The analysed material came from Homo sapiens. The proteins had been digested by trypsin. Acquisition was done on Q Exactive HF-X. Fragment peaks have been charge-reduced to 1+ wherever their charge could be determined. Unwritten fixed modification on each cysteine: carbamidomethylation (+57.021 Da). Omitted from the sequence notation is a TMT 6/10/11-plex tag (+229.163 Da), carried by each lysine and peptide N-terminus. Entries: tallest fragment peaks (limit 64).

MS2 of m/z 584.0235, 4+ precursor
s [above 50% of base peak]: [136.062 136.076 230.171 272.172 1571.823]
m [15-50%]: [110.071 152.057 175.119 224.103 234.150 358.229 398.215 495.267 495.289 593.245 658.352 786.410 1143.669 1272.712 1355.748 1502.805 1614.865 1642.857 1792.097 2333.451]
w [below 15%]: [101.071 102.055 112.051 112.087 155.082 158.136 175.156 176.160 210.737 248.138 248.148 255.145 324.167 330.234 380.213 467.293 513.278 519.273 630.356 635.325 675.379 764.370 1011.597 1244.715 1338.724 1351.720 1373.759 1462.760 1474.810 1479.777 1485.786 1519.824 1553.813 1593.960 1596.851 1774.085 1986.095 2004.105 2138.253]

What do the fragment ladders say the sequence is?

The neutral mass calculated from the precursor m/z 584.0235 and charge 4+ is 2332.065 Da.

y ladder (C-terminus first), start = water + proton (19.018):
y1 175.119: +156.101 = R
y2 272.172: +97.053 = P
y 593.245: +321.073 = residues left unassigned
Beyond the last y ion, up to the whole peptide (MH+): 1739.83 = residues left unassigned

b series read N-terminus first; origin at a proton (1.007):
b1 358.229: +357.222 = Q with the terminal +229.16
b2 495.289: +137.060 = H
b3 658.352: +163.063 = Y
b4 786.410: +128.058 = Q
b5 1143.669: +357.259 = K(+229.16)
b6 1272.712: +129.043 = E
b7 1373.759: +101.047 = T
b8 1502.805: +129.046 = E

Between the cleavages of b 1502.805 and y 593.245, by the precursor mass: 238.03 = residues left unassigned

The steps fix QHYQKETE<238.03><321.073>PR, where a mass stands for residues that they leave open.

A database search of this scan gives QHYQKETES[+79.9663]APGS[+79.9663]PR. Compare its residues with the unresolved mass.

S[+79.9663]A weighs 238.035, for the gap of 238.03.
PGS[+79.9663] weighs 321.073, for the gap of 321.073.
The whole peptide comes to 2332.066 Da, against 2332.065 measured.

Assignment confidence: probable
Assignments: {"175.119": "y1", "272.172": "y2", "593.245": "y5", "358.229": "b1", "495.289": "b2", "248.148": "b2++", "658.352": "b3", "786.410": "b4", "1143.669": "b5", "1272.712": "b6", "1373.759": "b7", "1502.805": "b8", "255.145": "y2-NH3", "398.215": "y4-H3PO4", "495.267": "y5-H3PO4", "248.138": "y5-H3PO4++", "1355.748": "b7-H2O", "1485.786": "b8-NH3", "1571.823": "b9-H3PO4", "1642.857": "b10-H3PO4", "330.234": "a1", "467.293": "a2", "630.356": "a3", "1244.715": "a6", "1474.810": "a8", "155.082": "internal PG", "101.071": "imm. Q", "102.055": "imm. E", "110.071": "imm. H", "112.087": "imm. R-NH3", "136.076": "imm. Y", "230.171": "tag ion"}